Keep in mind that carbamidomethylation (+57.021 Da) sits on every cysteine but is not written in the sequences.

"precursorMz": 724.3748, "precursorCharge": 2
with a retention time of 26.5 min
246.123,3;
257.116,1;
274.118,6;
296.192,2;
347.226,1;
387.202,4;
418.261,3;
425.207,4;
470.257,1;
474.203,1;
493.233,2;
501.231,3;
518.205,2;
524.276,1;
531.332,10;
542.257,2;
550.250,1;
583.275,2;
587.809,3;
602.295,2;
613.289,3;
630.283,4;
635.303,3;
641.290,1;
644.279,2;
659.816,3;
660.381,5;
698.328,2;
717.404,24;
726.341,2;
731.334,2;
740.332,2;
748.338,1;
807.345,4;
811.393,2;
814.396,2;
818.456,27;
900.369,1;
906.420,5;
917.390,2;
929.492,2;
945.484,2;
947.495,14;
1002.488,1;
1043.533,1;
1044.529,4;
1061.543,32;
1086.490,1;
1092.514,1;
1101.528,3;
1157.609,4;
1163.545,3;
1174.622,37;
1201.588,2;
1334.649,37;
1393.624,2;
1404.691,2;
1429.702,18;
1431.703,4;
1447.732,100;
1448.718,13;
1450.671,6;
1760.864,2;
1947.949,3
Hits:
#1 ICLNETGELAVTK - 0.99
Mods: only the fixed ones
Calculated monoisotopic mass: 1446.7388 Da
Precursor mass error: -2.6 ppm
Cleavages seen: 10 of 12
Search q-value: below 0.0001
Peaks accounted for:
246.123,3 (a2);
257.116,1 (unknown);
274.118,6 (b2);
296.192,2 (unknown);
347.226,1 (y3);
387.202,4 (b3);
418.261,3 (y4);
425.207,4 (unknown);
470.257,1 (unknown);
474.203,1 (unknown);
493.233,2 (unknown);
501.231,3 (unknown);
518.205,2 (unknown);
524.276,1 (unknown);
531.332,10 (unknown);
542.257,2 (unknown);
550.250,1 (unknown);
583.275,2 (unknown);
587.809,3 (y11++);
602.295,2 (a5);
613.289,3 (unknown);
630.283,4 (b5);
635.303,3 (unknown);
641.290,1 (unknown);
644.279,2 (unknown);
659.816,3 (unknown);
660.381,5 (y6);
698.328,2 (unknown);
717.404,24 (y7);
726.341,2 (unknown);
731.334,2 (b6);
740.332,2 (unknown);
748.338,1 (unknown);
807.345,4 (unknown);
811.393,2 (unknown);
814.396,2 (unknown);
818.456,27 (y8);
900.369,1 (b8-NH3);
906.420,5 (unknown);
917.390,2 (b8);
929.492,2 (y9-H2O);
945.484,2 (unknown);
947.495,14 (y9);
1002.488,1 (unknown);
1043.533,1 (y10-H2O);
1044.529,4 (y10-NH3);
1061.543,32 (y10);
1086.490,1 (unknown);
1092.514,1 (unknown);
1101.528,3 (b10);
1157.609,4 (y11-NH3);
1163.545,3 (unknown);
1174.622,37 (y11);
1201.588,2 (unknown);
1334.649,37 (y12);
1393.624,2 (unknown);
1404.691,2 (unknown);
1429.702,18 (unknown);
1431.703,4 (unknown);
1447.732,100 (prec);
1448.718,13 (unknown);
1450.671,6 (unknown);
1760.864,2 (unknown);
1947.949,3 (unknown)

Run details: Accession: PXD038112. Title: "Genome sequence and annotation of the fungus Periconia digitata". The sample is from Periconia digitata. Sample conditions: strain: Y3 (CNCM I-4278); material: mycelium. The proteins had been digested by trypsin. MS instrument: timsTOF Pro.